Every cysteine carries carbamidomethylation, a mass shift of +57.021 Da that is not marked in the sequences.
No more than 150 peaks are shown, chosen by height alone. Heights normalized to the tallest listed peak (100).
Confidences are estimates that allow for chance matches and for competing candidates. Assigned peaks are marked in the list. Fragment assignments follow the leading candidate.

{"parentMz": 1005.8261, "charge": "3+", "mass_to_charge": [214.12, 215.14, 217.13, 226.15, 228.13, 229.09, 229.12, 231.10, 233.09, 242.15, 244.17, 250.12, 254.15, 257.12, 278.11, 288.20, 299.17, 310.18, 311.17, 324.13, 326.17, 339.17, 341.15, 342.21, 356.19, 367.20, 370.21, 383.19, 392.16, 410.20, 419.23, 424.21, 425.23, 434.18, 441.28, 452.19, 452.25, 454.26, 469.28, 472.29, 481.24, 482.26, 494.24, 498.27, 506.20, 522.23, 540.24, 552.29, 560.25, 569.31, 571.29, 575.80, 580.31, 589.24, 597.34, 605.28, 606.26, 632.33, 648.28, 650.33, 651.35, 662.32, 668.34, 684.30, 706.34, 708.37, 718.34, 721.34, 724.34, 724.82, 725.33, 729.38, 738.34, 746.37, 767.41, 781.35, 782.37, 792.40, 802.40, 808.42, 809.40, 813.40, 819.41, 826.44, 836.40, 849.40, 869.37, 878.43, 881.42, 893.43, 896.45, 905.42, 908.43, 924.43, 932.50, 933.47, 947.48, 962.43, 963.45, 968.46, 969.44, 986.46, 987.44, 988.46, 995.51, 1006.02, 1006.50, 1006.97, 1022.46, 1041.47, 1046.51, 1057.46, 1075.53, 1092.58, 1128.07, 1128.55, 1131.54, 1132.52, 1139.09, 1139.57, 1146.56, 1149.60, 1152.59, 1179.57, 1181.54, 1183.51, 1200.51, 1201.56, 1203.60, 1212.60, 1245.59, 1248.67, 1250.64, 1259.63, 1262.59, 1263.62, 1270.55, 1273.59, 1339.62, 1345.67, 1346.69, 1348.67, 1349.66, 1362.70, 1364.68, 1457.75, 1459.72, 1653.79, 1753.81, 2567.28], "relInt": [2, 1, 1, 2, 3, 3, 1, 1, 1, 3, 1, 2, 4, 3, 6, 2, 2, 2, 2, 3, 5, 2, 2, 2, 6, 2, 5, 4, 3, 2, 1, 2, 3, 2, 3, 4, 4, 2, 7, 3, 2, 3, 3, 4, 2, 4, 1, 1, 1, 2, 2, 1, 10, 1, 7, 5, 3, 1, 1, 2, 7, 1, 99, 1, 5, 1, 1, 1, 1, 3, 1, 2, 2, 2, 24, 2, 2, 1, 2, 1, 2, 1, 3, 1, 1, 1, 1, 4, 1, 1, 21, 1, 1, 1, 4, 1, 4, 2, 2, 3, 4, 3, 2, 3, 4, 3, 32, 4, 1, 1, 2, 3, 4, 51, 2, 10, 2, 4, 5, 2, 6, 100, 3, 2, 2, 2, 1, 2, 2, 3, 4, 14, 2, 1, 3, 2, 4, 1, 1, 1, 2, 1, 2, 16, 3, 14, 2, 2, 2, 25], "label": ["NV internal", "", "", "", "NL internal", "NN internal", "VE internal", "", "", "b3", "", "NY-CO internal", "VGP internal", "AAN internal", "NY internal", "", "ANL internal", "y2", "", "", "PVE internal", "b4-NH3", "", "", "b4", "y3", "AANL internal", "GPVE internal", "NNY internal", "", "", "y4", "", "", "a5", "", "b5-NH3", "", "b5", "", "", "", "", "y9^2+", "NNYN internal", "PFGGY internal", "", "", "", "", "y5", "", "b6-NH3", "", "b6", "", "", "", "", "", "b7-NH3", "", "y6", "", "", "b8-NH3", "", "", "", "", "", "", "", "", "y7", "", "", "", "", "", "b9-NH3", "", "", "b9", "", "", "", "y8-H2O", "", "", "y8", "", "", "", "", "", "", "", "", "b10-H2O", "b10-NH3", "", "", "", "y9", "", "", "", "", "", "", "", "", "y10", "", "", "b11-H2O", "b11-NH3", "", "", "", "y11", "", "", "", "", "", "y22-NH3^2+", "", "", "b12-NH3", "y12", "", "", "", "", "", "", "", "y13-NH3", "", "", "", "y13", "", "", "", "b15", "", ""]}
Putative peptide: VAANLQAGTCYINNYNVGPVEVPFGGYK
Probability: 99%
Also possible: none
Modified residues: only the fixed ones; Chemical formula: C136H203N35O41S; Monoisotopic mass: 3014.4596 Da; Share of listed intensity explained: 63%; Bonds covered: 17 of 27; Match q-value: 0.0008; Taxon: Danio rerio; Residues whose order the peaks leave open: V1-A3, A7-T9, C10-Y15, Y27-K28

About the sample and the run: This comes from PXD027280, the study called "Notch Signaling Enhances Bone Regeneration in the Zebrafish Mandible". Organism(s): Danio rerio. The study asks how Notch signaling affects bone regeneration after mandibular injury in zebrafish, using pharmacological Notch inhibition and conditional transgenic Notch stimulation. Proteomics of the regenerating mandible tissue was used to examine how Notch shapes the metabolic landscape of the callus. Sample details: material: regenerating mandible tissue. Digestion enzyme: trypsin. Measurements were performed with Q Exactive HF as the instrument. Fragment m/z values are singly charged equivalents where a charge could be assigned, and as recorded otherwise.